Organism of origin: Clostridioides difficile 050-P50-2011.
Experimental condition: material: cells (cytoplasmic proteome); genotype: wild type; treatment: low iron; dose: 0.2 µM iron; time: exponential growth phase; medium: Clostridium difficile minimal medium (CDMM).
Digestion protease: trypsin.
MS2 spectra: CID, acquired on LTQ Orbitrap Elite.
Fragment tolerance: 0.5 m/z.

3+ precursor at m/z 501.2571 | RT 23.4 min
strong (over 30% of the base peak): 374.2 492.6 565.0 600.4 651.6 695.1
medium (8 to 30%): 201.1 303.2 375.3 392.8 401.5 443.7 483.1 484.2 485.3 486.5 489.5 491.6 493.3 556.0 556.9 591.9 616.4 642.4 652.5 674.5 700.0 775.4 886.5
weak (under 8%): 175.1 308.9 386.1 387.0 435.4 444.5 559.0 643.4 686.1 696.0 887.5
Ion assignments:
| m/z | ion |
|---|---|
| 175.1 | y1 +R |
| 303.2 | y3 +GA |
| 374.2 | y4 +A |
| 616.4 | y6 +LE |
| 308.9 | y6++ |
| 559.0 | y10++ |
| 651.6 | y12++ +GQ |
| 695.1 | y13++ +S |
| 201.1 | b2 +LS |
| 886.5 | b8 |
| 443.7 | b8++ |
| 565.0 | b10++ +LE |
| 600.4 | b11++ +A |
| 686.1 | y13-H2O++ |
| 556.0 | b10-H2O++ |
| 642.4 | b6 or y12-H2O++ |
| 375.3 | y4 M+1 |
| 887.5 | b8 M+1 |
ID: LSGQKQEDLEAGAR
Reliability: 0.99
Elemental formula: C61H104N20O24; Theoretical neutral mass: 1500.7532 Da; Precursor error: -2.5 ppm; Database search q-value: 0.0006; Protein: Cysteine--tRNA ligase (cysS, Q18CD5)